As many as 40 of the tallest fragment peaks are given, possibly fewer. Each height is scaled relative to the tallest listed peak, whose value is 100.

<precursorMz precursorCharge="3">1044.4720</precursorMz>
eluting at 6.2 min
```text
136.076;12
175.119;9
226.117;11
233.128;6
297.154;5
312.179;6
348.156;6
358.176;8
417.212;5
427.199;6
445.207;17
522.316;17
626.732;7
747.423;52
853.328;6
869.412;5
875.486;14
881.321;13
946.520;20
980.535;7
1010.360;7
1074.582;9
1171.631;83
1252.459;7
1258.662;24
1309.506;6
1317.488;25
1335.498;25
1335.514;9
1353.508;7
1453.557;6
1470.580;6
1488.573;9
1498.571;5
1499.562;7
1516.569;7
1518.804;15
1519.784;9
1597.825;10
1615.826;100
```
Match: EDSSGMHHENQTYPPYSPQAQPQPIHR
Estimated confidence: 99%
Modifications: none
Elemental formula: C134H195N41O45S
Precursor error: -0.3 ppm
Bonds covered: 14 of 26
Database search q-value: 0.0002
Precursor neutral mass: 3130.394 Da
Fragment annotation:
136.076: Imm-Y
175.119: y1
226.117: int(PQ)
297.154: int(PQA)
312.179: y2
348.156: int(PYS)
358.176: int(YPP)
445.207: int(PPYS)
522.316: y4
626.732: b11(2+)
747.423: y6
853.328: a8
875.486: y7
881.321: b8
946.520: y8
1010.360: b9
1074.582: y9
1171.631: y10
1252.459: b11
1258.662: y11
1335.498: b12-H2O
1353.508: b12
1488.573: a13
1498.571: b13-H2O
1499.562: b13-NH3
1516.569: b13
1597.825: y14-H2O
1615.826: y14

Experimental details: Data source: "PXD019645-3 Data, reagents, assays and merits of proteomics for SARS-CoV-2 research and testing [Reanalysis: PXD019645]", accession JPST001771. Digestion enzyme: trypsin. MS/MS acquired on Orbitrap Fusion Lumos.